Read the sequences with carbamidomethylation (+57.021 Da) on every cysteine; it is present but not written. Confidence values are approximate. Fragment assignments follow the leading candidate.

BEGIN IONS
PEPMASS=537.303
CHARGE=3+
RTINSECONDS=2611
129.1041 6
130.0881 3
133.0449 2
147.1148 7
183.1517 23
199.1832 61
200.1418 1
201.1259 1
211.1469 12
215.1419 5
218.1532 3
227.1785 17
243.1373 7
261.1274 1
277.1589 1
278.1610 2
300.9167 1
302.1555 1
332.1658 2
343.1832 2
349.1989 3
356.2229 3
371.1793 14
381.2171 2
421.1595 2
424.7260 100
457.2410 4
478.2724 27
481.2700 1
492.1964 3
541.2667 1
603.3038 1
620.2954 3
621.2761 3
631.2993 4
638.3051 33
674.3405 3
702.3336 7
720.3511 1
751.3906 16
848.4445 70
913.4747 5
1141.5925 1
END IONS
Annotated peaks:
* 129.1041 = y1-H2O
* 130.0881 = y1-NH3
* 147.1148 = y1
* 215.1419 = a2
* 243.1373 = b2
* 278.1610 = y5-NH3 2+
* 356.2229 = b3
* 457.2410 = y8 2+
* 913.4747 = y8
* 1141.5925 = y10
Likeliest peptide: IELIEVPDEKAPEK (strong, 90%)
Chemical formula: C72H120N16O25
Monoisotopic mass: 1608.8611 Da
Matched intensity: 9%
Bond coverage: 5 of 13
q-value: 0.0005
Observed mass: 1608.887 Da
Residues whose order the peaks leave open: I1-E2, E5-V6, P7-E13
Likely co-fragmented peptide: IIPLCPYAK/2 at m/z 537.81, with y2 218.1532, b2 227.1785, y3 381.2171, y4 478.2724, y5 638.3051, y6 751.3906, y7 848.4445

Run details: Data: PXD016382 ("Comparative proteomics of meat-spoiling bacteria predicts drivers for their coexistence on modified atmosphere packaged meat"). Sample conditions: material: bacterial cells; medium: meat simulation medium; time: exponential growth phase. Protein digestion was performed with trypsin. For these measurements the instrument was Q Exactive HF-X and fragmentation was done by HCD.